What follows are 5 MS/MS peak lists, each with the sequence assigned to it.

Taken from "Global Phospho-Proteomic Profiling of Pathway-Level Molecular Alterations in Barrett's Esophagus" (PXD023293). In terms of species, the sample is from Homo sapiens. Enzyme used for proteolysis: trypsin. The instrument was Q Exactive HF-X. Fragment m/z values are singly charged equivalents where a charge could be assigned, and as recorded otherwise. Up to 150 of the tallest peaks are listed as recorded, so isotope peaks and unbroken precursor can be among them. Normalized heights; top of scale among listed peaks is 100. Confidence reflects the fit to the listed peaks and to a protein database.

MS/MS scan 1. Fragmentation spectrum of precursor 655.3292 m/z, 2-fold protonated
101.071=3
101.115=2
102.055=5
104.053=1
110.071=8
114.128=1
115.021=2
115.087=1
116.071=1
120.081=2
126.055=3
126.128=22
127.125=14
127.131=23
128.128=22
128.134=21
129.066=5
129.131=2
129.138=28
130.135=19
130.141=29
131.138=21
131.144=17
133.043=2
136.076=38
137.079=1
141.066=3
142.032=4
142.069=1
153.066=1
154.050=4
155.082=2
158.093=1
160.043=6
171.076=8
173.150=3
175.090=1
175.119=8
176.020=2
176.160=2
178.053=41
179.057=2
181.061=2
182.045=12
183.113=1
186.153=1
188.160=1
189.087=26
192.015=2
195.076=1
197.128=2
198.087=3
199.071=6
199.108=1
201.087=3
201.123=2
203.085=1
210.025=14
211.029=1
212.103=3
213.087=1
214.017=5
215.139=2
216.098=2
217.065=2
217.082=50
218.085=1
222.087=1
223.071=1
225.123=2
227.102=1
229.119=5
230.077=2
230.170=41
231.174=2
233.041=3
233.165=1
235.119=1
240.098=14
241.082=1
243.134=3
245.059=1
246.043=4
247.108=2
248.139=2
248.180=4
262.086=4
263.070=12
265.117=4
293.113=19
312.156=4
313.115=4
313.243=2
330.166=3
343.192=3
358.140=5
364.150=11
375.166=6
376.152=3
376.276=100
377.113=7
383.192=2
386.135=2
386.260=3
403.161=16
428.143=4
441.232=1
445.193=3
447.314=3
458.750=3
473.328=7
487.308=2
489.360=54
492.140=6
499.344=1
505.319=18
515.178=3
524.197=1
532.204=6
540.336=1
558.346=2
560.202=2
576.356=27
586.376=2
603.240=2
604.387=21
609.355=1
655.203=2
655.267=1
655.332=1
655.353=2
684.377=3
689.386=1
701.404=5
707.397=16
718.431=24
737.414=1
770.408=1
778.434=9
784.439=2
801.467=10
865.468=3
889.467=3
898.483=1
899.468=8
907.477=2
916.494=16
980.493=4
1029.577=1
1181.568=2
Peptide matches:
1. SEIDM[Oxidation]NDIK[TMT6plex] | very high
Residues whose order the peaks leave open: S1-E2
Fragment annotation: 102.055: imm E, 104.053: imm M, 126.128: reporter ion, 127.125: reporter ion, 127.131: reporter ion, 128.128: reporter ion, 128.134: reporter ion, 129.131: reporter ion, 129.138: reporter ion, 130.135: reporter ion, 130.141: reporter ion, 131.138: reporter ion, 131.144: reporter ion, 189.087: a2, 199.071: b2-H2O, 217.082: b2, 218.085: b2 13C, 230.170: cleaved tag, 231.174: cleaved tag 13C, 312.156: b3-H2O, 330.166: b3, 376.152: internal IDM[Oxidation], 376.276: y1, 377.113: internal DM[Oxidation]N, 445.193: b4, 489.360: y2, 492.140: internal DM[Oxidation]ND, 586.376: y3-H2O, 604.387: y3, 655.332: precursor^2, 701.404: y4-NH3, 718.431: y4, 801.467: y5-CH4SO, 865.468: y5, 916.494: y6-CH4SO, 980.493: y6, 1029.577: y7-CH4SO

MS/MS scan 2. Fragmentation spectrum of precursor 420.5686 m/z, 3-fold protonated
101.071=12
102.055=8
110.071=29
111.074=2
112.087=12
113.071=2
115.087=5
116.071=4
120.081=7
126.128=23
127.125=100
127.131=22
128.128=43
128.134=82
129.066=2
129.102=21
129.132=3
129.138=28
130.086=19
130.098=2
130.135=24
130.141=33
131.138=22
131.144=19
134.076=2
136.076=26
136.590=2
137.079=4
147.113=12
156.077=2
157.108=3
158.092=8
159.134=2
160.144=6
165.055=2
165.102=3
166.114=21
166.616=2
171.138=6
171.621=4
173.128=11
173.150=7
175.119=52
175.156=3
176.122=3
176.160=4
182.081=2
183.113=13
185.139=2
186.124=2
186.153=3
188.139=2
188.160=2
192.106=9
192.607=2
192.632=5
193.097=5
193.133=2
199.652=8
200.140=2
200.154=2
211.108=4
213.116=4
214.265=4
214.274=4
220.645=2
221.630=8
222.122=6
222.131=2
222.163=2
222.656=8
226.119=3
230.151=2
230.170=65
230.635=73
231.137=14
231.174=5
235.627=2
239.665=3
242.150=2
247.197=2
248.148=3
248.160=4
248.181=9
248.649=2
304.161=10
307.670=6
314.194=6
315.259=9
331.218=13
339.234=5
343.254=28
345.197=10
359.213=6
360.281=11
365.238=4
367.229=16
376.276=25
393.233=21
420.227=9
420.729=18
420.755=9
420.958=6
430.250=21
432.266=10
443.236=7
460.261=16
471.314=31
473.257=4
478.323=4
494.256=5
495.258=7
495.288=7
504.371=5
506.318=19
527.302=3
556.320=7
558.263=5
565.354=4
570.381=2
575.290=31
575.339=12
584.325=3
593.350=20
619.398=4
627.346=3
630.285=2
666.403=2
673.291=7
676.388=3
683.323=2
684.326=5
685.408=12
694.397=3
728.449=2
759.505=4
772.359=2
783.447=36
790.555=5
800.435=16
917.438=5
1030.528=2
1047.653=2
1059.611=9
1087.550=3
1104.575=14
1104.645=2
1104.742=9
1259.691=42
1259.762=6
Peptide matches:
1. [TMT6plex]-LQVDDERR | very high
Termini: one end was not made by the enzyme
Residues whose order the peaks leave open: none
Fragment annotation: 101.071: imm Q, 102.055: imm E, 112.087: imm R-NH3, 126.128: reporter ion, 127.125: reporter ion, 127.131: reporter ion, 128.128: reporter ion, 128.134: reporter ion, 129.132: reporter ion, 129.138: reporter ion, 130.135: reporter ion, 130.141: reporter ion, 131.138: reporter ion, 131.144: reporter ion, 157.108: y1-H2O, 158.092: y1-NH3, 166.114: y2^2, 166.616: y2^2 13C, 175.119: y1, 176.122: y1 13C, 221.630: y3-H2O^2, 222.122: y3-NH3^2, 222.131: y3-H2O^2 13C, 230.170: cleaved tag, 230.635: y3^2, 231.137: y3^2 13C, 231.174: cleaved tag 13C, 314.194: y2-NH3, 315.259: a1, 331.218: y2, 343.254: b1, 443.236: y3-NH3, 460.261: y3, 471.314: b2, 558.263: y4-NH3, 570.381: b3, 575.290: y4, 673.291: y5-NH3, 685.408: b4, 772.359: y6-NH3, 800.435: b5, 917.438: y7, 1259.691: precursor

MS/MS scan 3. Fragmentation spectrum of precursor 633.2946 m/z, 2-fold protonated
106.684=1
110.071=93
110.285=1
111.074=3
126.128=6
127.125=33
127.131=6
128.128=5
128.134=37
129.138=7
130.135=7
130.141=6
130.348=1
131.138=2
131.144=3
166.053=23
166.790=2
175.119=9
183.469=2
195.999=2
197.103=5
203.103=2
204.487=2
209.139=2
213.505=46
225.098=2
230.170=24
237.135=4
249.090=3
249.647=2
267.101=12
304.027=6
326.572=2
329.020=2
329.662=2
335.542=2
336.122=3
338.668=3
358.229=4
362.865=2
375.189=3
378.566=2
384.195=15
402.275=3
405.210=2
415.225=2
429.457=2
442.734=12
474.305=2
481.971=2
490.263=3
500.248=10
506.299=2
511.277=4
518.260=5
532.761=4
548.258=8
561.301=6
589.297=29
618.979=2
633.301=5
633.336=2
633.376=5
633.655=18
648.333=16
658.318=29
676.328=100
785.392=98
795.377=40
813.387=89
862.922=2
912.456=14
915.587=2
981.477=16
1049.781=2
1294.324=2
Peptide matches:
1. [TMT6plex]-GAC[Carbamidomethyl]ASHVSTM[Oxidation] | very high
Termini: one end was not made by the enzyme
Residues whose order the peaks leave open: G1-A2
Fragment annotation: 110.071: imm H, 111.074: imm H 13C, 126.128: reporter ion, 127.125: reporter ion, 127.131: reporter ion, 128.128: reporter ion, 128.134: reporter ion, 129.138: reporter ion, 130.135: reporter ion, 130.141: reporter ion, 131.138: reporter ion, 131.144: reporter ion, 166.053: y1, 197.103: internal SH-CO, 203.103: y2-CH4SO, 209.139: internal HV-CO, 225.098: internal SH, 230.170: cleaved tag, 237.135: internal HV, 249.090: y2-H2O, 267.101: y2, 336.122: y3-H2O, 358.229: b2, 490.263: a3, 500.248: b8^2, 518.260: b3, 561.301: a4, 589.297: b4, 648.333: a5, 658.318: b5-H2O, 676.328: b5, 785.392: a6, 795.377: b6-H2O, 813.387: b6, 912.456: b7, 981.477: b8-H2O

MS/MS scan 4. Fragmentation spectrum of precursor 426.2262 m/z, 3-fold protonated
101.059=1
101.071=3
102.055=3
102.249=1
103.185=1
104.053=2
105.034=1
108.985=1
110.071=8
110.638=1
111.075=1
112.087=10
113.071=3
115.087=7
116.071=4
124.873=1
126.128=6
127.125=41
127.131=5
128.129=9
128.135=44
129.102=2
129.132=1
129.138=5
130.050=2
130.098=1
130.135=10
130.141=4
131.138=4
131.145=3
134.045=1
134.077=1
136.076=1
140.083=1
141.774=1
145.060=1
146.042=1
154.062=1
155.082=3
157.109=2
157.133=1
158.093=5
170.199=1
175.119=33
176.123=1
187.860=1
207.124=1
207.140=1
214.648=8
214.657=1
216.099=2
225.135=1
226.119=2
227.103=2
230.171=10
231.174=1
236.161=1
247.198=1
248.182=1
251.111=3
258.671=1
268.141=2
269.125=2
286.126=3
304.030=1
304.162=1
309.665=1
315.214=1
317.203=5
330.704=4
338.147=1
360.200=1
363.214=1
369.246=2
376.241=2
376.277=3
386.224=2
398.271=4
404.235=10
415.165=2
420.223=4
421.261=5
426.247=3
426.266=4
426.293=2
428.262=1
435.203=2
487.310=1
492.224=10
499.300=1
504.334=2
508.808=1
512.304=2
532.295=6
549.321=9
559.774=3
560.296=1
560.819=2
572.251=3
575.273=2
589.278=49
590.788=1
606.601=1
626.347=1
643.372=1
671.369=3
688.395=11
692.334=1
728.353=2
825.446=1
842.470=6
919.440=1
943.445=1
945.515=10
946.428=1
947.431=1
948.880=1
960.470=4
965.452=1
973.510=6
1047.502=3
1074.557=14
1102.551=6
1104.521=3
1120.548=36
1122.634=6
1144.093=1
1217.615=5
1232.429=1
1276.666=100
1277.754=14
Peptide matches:
1. [TMT6plex]-SSQRPGMER | very high
Termini: one end was not made by the enzyme
Residues whose order the peaks leave open: none
Fragment annotation: 101.071: imm Q, 102.055: imm E, 104.053: imm M, 112.087: imm R-NH3, 126.128: reporter ion, 127.125: reporter ion, 127.131: reporter ion, 128.129: reporter ion, 128.135: reporter ion, 129.132: reporter ion, 129.138: reporter ion, 130.135: reporter ion, 130.141: reporter ion, 131.138: reporter ion, 131.145: reporter ion, 157.109: y1-H2O, 158.093: y1-NH3, 175.119: y1, 176.123: y1 13C, 230.171: cleaved tag, 231.174: cleaved tag 13C, 304.162: y2, 317.203: b1, 376.241: a2, 386.224: b2-H2O, 404.235: b2, 415.165: internal PGME, 420.223: precursor-H2O^3, 435.203: y3, 492.224: y4, 532.295: b3, 572.251: y5-NH3, 589.278: y5, 671.369: b4-NH3, 688.395: b4, 728.353: y6-NH3, 825.446: b6-NH3, 842.470: b6, 943.445: y8-NH3, 945.515: a7, 960.470: y8, 973.510: b7, 1074.557: a8, 1102.551: b8, 1276.666: precursor

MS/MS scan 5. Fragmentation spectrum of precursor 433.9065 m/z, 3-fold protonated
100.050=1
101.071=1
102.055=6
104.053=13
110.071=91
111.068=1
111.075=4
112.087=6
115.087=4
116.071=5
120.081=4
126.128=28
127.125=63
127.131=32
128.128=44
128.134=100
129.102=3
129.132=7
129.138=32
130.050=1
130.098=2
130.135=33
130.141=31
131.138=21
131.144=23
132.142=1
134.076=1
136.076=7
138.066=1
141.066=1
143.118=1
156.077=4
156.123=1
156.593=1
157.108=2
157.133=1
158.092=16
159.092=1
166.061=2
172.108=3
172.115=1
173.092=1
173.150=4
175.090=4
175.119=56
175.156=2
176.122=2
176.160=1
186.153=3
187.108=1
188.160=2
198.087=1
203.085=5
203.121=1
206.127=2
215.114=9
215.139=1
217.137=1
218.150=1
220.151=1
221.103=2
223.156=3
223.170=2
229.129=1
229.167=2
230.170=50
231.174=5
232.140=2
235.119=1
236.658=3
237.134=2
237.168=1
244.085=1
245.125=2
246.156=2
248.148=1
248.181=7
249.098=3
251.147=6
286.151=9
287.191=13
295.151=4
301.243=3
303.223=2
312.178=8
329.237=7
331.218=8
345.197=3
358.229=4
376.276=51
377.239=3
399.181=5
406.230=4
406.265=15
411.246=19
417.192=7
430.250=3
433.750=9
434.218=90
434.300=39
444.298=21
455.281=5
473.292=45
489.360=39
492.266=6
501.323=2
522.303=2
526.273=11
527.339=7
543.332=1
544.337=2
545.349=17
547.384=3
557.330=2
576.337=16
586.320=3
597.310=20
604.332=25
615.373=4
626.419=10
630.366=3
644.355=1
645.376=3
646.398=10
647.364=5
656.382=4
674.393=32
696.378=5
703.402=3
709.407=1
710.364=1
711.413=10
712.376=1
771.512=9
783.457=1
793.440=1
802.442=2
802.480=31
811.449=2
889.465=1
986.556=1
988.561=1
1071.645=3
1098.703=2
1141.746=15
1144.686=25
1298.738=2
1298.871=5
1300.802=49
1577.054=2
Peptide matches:
1. [TMT6plex]-VGSMVADVHR | very high
Termini: one end was not made by the enzyme
Residues whose order the peaks leave open: G2-S3
Fragment annotation: 104.053: imm M, 110.071: imm H, 111.075: imm H 13C, 112.087: imm R-NH3, 126.128: reporter ion, 127.125: reporter ion, 127.131: reporter ion, 128.128: reporter ion, 128.134: reporter ion, 129.132: reporter ion, 129.138: reporter ion, 130.135: reporter ion, 130.141: reporter ion, 131.138: reporter ion, 131.144: reporter ion, 132.142: reporter ion 13C, 156.593: y2^2, 157.108: y1-H2O, 158.092: y1-NH3, 175.119: y1, 176.122: y1 13C, 206.127: y3^2, 230.170: cleaved tag, 231.174: cleaved tag 13C, 295.151: y2-NH3, 301.243: a1, 312.178: y2, 329.237: b1, 411.246: y3, 455.281: b3-H2O, 473.292: b3, 526.273: y4, 576.337: a4, 586.320: b4-H2O, 597.310: y5, 604.332: b4, 696.378: y6, 703.402: b5, 889.465: b7